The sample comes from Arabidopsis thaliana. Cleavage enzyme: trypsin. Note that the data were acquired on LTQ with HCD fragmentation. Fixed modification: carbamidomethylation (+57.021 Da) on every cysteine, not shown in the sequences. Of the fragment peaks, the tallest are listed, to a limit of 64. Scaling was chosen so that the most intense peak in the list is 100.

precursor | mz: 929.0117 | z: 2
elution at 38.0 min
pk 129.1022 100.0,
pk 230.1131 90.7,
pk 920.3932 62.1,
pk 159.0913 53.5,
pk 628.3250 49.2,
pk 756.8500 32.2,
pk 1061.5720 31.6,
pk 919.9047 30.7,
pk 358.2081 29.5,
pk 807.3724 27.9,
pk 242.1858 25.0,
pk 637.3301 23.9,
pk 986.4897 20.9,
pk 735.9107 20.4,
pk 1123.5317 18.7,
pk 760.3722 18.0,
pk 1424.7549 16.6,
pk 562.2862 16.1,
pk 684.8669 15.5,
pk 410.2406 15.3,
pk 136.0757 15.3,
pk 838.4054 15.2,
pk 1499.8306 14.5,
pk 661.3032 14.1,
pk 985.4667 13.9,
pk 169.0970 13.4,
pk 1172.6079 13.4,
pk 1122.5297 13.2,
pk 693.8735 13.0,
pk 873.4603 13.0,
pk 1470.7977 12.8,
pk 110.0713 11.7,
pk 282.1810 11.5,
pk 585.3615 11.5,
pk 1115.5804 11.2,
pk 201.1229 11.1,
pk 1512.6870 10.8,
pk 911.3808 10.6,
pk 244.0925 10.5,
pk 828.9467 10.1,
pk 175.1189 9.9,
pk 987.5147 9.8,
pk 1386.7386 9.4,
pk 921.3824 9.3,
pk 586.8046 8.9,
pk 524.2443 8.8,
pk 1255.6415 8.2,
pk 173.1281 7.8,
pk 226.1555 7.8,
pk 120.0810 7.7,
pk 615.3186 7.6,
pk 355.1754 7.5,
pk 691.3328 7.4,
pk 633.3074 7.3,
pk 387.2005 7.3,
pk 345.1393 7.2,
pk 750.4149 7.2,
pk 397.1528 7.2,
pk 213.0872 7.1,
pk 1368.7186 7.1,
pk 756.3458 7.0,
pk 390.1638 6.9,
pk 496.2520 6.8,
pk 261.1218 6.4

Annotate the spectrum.
- y2 +PN, 230.11
- y3 +K, 358.21
- b5, 524.24
- b6 +H, 661.30
- b7 +V, 760.37
- b8 +L, 873.46
- b10 +LE, 1115.58
- b11 +G, 1172.61
- b11++, 586.80
- b12++ +T, 637.33
- b13 +L, 1386.74
- b13++, 693.87
- b14 +L, 1499.83
- b14++, 750.41
- y2-NH3, 213.09
- b12-H2O, 1255.64
- b12-H2O++, 628.33
- b13-H2O, 1368.72
- b13-H2O++, 684.87
- a5, 496.25
- a6, 633.31
- immonium H, 110.07

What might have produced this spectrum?
ALSDHHVLLEGTLLKPN (prob. 99%)

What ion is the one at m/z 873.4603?
m/z 873.4603 = b8; the first 8 residues (ALSDHHVL), charge 1+.

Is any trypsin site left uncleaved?
Missed cleavages: none.

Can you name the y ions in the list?
y2 and y3.

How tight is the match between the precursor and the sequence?
Calc. m/z 929.0151, error -3.6 ppm.